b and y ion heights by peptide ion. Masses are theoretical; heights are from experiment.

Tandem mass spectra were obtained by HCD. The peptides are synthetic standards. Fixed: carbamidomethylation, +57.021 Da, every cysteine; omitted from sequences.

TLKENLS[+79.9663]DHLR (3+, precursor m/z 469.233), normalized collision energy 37
175.119 / 64.99 = y1
213.135 / 17.00 = y3(2+)
215.139 / 10.00 = b2
288.203 / 43.99 = y2
425.262 / 100.00 = y3
472.277 / 9.00 = b4
540.289 / 16.00 = y4
586.320 / 5.00 = b5

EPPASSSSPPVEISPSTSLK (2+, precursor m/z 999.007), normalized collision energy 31
147.113 / 4.00 = y1
227.103 / 8.00 = b2
260.197 / 3.00 = y2
324.155 / 2.00 = b3
347.229 / 6.00 = y3
395.193 / 2.00 = b4
448.277 / 4.00 = y4
482.225 / 2.00 = b5
535.309 / 2.00 = y5
569.257 / 2.00 = b6
579.324 / 4.00 = y11(2+)
627.851 / 50.00 = y12(2+)
632.361 / 42.99 = y6
656.289 / 2.00 = b7
719.393 / 37.99 = y7
743.321 / 10.00 = b8
832.477 / 13.00 = y8
885.960 / 2.00 = y18(2+)
934.486 / 13.00 = y19(2+)
961.520 / 16.00 = y9
1060.589 / 5.00 = y10
1157.641 / 21.00 = y11
1165.537 / 1.00 = b12
1254.694 / 100.00 = y12
1278.621 / 2.00 = b13
1341.726 / 18.01 = y13
1428.758 / 10.00 = y14
1515.790 / 9.00 = y15
1602.822 / 6.00 = y16
1673.859 / 3.00 = y17
1770.912 / 9.00 = y18

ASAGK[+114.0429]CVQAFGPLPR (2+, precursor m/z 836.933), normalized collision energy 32
159.076 / 2.00 = b2
175.119 / 4.00 = y1
272.172 / 22.00 = y2
482.309 / 11.00 = y4
529.273 / 9.00 = b5
539.330 / 38.99 = y5
686.398 / 32.01 = y6
689.304 / 5.00 = b6
693.869 / 3.00 = y11(2+)
722.380 / 6.00 = y12(2+)
757.436 / 43.99 = y7
757.898 / 4.00 = y13(2+)
788.372 / 4.00 = b7
801.414 / 2.00 = y14(2+)
885.494 / 58.98 = y8
916.431 / 4.00 = b8
984.562 / 42.99 = y9
987.468 / 3.00 = b9
1134.536 / 3.00 = b10
1144.593 / 100.00 = y10
1386.731 / 5.00 = y11
1443.753 / 8.00 = y12

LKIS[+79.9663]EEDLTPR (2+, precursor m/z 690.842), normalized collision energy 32
175.119 / 41.99 = y1
242.186 / 100.00 = b2
272.172 / 46.00 = y2
355.270 / 42.99 = b3
373.219 / 28.00 = y3
486.303 / 66.02 = y4
601.330 / 28.00 = y5
730.373 / 42.99 = y6
859.416 / 46.00 = y7
1026.414 / 37.01 = y8
1139.498 / 13.00 = y9

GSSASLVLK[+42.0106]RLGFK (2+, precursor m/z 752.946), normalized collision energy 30
145.061 / 1.00 = b2
147.113 / 22.00 = y1
232.093 / 5.00 = b3
294.181 / 18.01 = y2
303.130 / 6.00 = b4
351.203 / 23.00 = y3
390.162 / 10.00 = b5
464.287 / 15.00 = y4
501.827 / 10.00 = y8(2+)
503.246 / 13.00 = b6
521.306 / 6.00 = b10(2+)
558.369 / 16.00 = y9(2+)
601.885 / 31.01 = y10(2+)
602.314 / 8.00 = b7
606.359 / 4.00 = b12(2+)
620.388 / 37.99 = y5
637.403 / 18.99 = y11(2+)
679.893 / 1.00 = b13(2+)
680.919 / 37.99 = y12(2+)
715.398 / 4.00 = b8
724.435 / 8.00 = y13(2+)
790.493 / 52.98 = y6
903.577 / 100.00 = y7
1002.646 / 89.99 = y8
1041.605 / 13.00 = b10
1115.730 / 34.01 = y9
1154.689 / 17.00 = b11
1202.762 / 47.00 = y10
1211.711 / 22.00 = b12
1273.799 / 6.00 = y11
1358.779 / 18.99 = b13
1360.831 / 1.00 = y12

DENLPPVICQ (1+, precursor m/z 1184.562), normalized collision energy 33
245.077 / 7.00 = b2
307.107 / 4.00 = y2
359.120 / 15.00 = b3
420.191 / 2.00 = y3
472.204 / 4.00 = b4
569.257 / 3.00 = b5
616.312 / 6.00 = y5
713.365 / 100.00 = y6
765.378 / 6.00 = b7
826.449 / 1.00 = y7
878.462 / 3.00 = b8

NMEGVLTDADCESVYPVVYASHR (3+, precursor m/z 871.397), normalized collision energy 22
246.091 / 22.00 = b2
375.133 / 14.00 = b3
432.155 / 12.00 = b4
464.754 / 11.00 = y8(2+)
470.247 / 2.00 = y4
531.223 / 22.00 = b5
546.285 / 7.00 = y9(2+)
633.310 / 4.00 = y5
644.307 / 9.00 = b6
732.379 / 2.00 = y6
745.355 / 3.00 = b7
783.872 / 6.00 = y13(2+)
841.386 / 10.00 = y14(2+)
860.382 / 3.00 = b8
876.904 / 10.00 = y15(2+)
928.500 / 18.01 = y8
934.418 / 34.01 = y16(2+)
984.941 / 70.02 = y17(2+)
1041.484 / 100.00 = y18(2+)
1091.018 / 12.00 = y19(2+)
1119.528 / 60.01 = y20(2+)
1184.050 / 41.99 = y21(2+)

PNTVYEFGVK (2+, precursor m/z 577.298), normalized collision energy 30
147.113 / 18.01 = y1
212.103 / 73.00 = b2
246.181 / 5.00 = y2
303.203 / 16.00 = y3
313.151 / 36.01 = b3
412.219 / 6.00 = b4
450.271 / 37.01 = y4
575.282 / 1.00 = b5
579.314 / 18.99 = y5
704.325 / 3.00 = b6
742.377 / 100.00 = y6
841.445 / 41.99 = y7
908.415 / 3.00 = b8
942.493 / 83.98 = y8
1056.536 / 73.00 = y9